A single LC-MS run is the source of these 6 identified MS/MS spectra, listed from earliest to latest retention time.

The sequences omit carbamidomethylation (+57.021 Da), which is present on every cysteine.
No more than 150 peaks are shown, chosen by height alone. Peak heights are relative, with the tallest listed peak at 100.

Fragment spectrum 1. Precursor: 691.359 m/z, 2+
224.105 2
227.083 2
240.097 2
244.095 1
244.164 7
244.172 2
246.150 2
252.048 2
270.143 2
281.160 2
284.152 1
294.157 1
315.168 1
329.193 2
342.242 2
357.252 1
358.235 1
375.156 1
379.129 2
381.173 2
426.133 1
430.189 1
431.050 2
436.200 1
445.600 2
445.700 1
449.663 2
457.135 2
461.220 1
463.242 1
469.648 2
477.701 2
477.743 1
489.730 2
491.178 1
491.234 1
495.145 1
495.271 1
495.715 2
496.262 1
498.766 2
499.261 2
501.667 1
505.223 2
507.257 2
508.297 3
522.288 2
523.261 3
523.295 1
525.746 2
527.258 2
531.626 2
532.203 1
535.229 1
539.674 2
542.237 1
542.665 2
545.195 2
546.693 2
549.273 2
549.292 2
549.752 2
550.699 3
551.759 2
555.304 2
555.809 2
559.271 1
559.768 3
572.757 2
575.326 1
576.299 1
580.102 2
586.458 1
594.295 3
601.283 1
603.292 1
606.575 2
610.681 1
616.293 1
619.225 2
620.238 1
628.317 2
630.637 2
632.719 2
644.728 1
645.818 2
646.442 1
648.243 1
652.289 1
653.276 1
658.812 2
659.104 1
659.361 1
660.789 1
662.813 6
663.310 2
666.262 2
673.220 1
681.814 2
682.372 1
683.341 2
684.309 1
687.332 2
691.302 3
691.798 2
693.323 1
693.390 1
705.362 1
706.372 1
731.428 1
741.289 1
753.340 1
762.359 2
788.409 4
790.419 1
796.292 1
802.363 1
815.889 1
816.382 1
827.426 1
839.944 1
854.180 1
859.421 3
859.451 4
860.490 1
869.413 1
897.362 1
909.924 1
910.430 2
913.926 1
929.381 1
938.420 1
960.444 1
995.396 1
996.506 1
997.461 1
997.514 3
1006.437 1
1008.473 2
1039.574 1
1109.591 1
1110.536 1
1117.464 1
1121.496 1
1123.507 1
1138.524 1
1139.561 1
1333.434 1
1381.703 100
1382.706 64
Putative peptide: SGQLHAEGASSLPK
Confidence: probable
Intensity explained: 52%
Bond coverage: 8 of 13
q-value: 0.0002
Organism: Caulobacter vibrioides
Explained peaks: 1381.703 (p); 1382.706 (p iso1); 244.164 (y2); 788.409 (y8); 859.451 (y9); 523.261 (b5); 594.295 (b6); 498.766 (y10++); 555.304 (y11++); 910.430 (a10); 762.359 (b8-H2O); 555.809 (y11++ iso1); 357.252 (y3); 659.361 (y7); 938.420 (b10); 576.299 (b6-H2O); 1109.591 (y11); 996.506 (y10); 1121.496 (b12-NH3); 1138.524 (b12)

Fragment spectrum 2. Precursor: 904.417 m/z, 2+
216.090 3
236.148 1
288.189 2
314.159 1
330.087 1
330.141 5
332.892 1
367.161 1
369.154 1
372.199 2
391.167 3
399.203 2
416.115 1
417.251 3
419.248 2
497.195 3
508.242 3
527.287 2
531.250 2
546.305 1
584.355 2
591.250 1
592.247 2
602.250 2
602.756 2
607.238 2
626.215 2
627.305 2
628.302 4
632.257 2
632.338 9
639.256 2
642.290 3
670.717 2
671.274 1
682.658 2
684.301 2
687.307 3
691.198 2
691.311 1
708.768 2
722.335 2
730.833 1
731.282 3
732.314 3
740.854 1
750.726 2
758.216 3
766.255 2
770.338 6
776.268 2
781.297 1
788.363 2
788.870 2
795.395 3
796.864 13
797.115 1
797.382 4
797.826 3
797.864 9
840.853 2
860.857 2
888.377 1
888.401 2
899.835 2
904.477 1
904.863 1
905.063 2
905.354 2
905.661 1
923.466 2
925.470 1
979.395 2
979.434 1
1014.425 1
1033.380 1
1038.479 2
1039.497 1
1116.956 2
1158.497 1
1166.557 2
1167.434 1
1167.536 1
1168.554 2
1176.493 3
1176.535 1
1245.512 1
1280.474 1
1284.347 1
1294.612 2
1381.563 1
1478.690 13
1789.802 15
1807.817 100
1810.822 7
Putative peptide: SQNPSQQDQYSQELR
Confidence: secure
Intensity explained: 54%
Bond coverage: 10 of 14
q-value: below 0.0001
Organism: Caulobacter vibrioides
Explained peaks: 1807.817 (p); 796.864 (y13++); 1478.690 (y12); 632.338 (y5); 770.338 (b7); 330.141 (b3); 497.195 (b5-NH3); 417.251 (y3); 642.290 (b6); 795.395 (y6); 1176.493 (b10); 1038.479 (y8); 1294.612 (y10); 788.363 (y13-NH3++); 527.287 (y4-H2O); 923.466 (y7); 1166.557 (y9); 684.301 (int. PSQQDQ); 788.870 (y13-NH3++ iso1); 691.311 (y11++); 1245.512 (b11-H2O); 730.833 (y12-H2O++); 1158.497 (b10-H2O)

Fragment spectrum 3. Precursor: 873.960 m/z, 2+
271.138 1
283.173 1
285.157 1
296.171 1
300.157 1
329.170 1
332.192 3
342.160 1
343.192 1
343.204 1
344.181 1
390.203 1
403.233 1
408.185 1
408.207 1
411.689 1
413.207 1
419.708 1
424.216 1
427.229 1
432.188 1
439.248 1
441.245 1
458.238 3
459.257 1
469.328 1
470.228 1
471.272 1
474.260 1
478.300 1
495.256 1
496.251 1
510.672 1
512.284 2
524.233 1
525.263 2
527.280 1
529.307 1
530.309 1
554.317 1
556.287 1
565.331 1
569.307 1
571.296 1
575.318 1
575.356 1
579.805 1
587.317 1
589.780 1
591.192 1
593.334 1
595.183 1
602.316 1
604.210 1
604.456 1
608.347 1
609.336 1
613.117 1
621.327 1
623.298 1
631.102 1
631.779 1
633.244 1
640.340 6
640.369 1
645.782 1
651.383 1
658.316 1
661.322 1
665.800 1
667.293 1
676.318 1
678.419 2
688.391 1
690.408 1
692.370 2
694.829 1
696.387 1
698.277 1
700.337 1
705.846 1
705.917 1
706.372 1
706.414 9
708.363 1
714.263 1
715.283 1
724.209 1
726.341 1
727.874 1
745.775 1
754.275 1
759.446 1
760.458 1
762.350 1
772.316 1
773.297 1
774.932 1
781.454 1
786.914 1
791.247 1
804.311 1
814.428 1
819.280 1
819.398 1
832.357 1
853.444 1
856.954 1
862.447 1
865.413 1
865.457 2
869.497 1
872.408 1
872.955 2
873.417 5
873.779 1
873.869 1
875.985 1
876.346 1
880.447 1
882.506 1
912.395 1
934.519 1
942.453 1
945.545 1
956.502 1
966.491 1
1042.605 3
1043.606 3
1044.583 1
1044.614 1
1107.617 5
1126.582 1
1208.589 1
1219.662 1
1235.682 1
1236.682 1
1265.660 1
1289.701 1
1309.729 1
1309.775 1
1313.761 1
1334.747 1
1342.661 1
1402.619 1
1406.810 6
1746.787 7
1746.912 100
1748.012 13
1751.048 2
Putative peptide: SRVDQLNEIAFAAGQK
Confidence: probable
Intensity explained: 45%
Bond coverage: 8 of 15
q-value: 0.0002
Organism: Caulobacter vibrioides
Explained peaks: 1746.912 (p); 332.192 (y3); 458.238 (b4); 692.370 (y7); 865.457 (p-NH3++); 942.453 (b8); 403.233 (y4); 1289.701 (y12); 343.204 (b3); 727.874 (b14-H2O++); 474.260 (y5); 1126.582 (b10); 708.363 (b13++); 621.327 (y6)
Probable second peptide in the scan: IDLPPAVPPPPNAPKPK, charge 2, m/z 874.50; its peaks: 706.414 (b7); 945.545 (y9); 1042.605 (y10); 1406.810 (y14)

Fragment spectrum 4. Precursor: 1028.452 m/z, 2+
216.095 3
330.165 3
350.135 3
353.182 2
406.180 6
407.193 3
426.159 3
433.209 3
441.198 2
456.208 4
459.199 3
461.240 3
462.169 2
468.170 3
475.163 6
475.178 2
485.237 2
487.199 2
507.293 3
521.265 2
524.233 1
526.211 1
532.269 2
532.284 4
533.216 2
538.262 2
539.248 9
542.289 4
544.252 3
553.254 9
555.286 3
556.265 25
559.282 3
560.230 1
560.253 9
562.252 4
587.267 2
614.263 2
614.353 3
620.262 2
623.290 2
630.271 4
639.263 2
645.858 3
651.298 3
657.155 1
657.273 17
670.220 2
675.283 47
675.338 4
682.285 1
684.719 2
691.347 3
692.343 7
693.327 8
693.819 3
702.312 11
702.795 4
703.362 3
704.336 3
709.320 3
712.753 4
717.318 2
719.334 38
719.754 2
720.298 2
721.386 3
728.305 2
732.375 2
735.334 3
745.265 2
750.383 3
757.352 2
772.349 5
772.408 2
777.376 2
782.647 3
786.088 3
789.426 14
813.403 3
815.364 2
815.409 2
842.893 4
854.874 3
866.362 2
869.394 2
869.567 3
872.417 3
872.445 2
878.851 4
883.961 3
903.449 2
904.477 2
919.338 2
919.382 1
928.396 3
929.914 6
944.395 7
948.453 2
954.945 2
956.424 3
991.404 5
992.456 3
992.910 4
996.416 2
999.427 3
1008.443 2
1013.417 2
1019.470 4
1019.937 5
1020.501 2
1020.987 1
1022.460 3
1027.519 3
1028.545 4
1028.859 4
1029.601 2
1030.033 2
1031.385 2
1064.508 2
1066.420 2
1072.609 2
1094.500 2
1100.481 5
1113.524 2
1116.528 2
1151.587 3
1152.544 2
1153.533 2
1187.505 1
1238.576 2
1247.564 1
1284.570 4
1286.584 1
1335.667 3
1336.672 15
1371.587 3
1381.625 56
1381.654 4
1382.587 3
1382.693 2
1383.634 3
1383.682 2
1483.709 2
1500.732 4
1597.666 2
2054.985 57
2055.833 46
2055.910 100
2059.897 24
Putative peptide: TVEETDPPSGVFDEFCAR
Confidence: secure
Intensity explained: 33%
Bond coverage: 10 of 17
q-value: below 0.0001
Organism: Caulobacter vibrioides
Explained peaks: 2055.910 (p); 1381.625 (y12); 675.283 (b6); 657.273 (b6-H2O); 560.253 (b5); 553.254 (y4); 944.395 (y7); 406.180 (y3); 1100.481 (y9); 1019.937 (p-NH3++); 1284.570 (y11); 854.874 (y15-H2O++); 928.396 (y16++); 956.424 (b9); 330.165 (b3); 1094.500 (b11-H2O); 869.394 (b8); 441.198 (b4-H2O); 919.382 (y16-H2O++); 1187.505 (y10)

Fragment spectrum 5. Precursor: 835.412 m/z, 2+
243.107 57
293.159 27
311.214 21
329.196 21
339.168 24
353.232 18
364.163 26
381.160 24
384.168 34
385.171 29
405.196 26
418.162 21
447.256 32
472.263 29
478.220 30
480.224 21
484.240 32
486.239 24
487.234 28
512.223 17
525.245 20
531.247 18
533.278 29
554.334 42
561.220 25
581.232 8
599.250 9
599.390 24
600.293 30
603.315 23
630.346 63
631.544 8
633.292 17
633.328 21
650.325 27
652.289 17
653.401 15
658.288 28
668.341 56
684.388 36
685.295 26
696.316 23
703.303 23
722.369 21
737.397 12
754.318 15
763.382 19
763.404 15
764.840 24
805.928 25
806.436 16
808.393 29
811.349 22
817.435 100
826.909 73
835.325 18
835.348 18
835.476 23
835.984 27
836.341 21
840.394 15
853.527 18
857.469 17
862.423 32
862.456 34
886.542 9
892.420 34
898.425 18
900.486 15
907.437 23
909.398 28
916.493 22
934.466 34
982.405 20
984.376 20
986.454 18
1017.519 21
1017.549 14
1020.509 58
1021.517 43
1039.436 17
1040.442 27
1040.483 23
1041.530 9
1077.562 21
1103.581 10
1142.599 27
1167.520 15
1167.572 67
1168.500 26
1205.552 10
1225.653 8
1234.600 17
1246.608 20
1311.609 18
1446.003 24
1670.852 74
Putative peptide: QNLFFSATMPSEIGK
Confidence: probable
Intensity explained: 24%
Bond coverage: 5 of 14
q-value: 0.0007
Organism: Caulobacter vibrioides
Explained peaks: 826.909 (p-NH3++); 1167.572 (y11); 630.346 (y6); 1020.509 (y10); 243.107 (b2); 1021.517 (y10 iso1); 892.420 (b8-NH3); 484.240 (int. PSEIG); 862.423 (y8); 808.393 (b7); 650.325 (b5); 339.168 (b3-NH3); 486.239 (b4-NH3); 1040.483 (b9); 633.292 (b5-NH3)

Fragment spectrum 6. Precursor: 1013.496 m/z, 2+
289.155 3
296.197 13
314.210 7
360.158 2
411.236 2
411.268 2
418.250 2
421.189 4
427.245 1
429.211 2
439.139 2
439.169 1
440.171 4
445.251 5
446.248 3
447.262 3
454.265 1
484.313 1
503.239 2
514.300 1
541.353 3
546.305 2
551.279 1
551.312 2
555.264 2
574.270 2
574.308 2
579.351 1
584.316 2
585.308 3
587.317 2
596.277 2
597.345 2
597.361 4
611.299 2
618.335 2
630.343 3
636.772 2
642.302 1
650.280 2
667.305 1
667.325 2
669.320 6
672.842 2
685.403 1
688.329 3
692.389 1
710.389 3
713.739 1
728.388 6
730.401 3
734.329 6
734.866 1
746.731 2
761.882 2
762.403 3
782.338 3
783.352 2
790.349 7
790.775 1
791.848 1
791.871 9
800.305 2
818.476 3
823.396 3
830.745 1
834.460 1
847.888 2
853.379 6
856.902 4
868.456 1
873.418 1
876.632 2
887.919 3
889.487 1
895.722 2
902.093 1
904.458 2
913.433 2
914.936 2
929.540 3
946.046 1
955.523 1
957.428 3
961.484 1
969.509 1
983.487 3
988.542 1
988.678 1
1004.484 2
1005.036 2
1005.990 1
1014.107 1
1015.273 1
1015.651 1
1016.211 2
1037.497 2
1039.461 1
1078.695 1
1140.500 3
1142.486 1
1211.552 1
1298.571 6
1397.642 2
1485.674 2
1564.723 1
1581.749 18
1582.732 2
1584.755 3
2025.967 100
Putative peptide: LSLMPSVSATWADSQYNR
Confidence: probable
Intensity explained: 53%
Bond coverage: 11 of 17
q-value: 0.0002
Organism: Caulobacter vibrioides
Explained peaks: 2025.967 (p); 1581.749 (y14); 296.197 (b3-H2O); 314.210 (b3); 1298.571 (y11); 853.379 (y7); 734.329 (y13-NH3++); 728.388 (b7); 445.251 (b4); 856.902 (y15++); 710.389 (b7-H2O); 1140.500 (y9); 782.338 (y6); 1004.484 (p-H2O++); 913.433 (y16++); 667.325 (y5); 650.280 (y5-NH3); 1397.642 (y12); 847.888 (y15-H2O++); 427.245 (b4-H2O); 868.456 (b9-H2O); 969.509 (b10-H2O); 1211.552 (y10); 1039.461 (y8); 1564.723 (y14-NH3)

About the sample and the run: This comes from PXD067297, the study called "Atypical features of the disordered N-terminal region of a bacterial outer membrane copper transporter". Sample organism: Caulobacter vibrioides NA1000. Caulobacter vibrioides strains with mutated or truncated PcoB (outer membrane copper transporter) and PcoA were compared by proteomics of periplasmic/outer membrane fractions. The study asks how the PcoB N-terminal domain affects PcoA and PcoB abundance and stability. Sample conditions: strain: NA1000; medium: PYE. Digestion of the proteins employed trypsin. The instrument in this experiment was timsTOF Pro.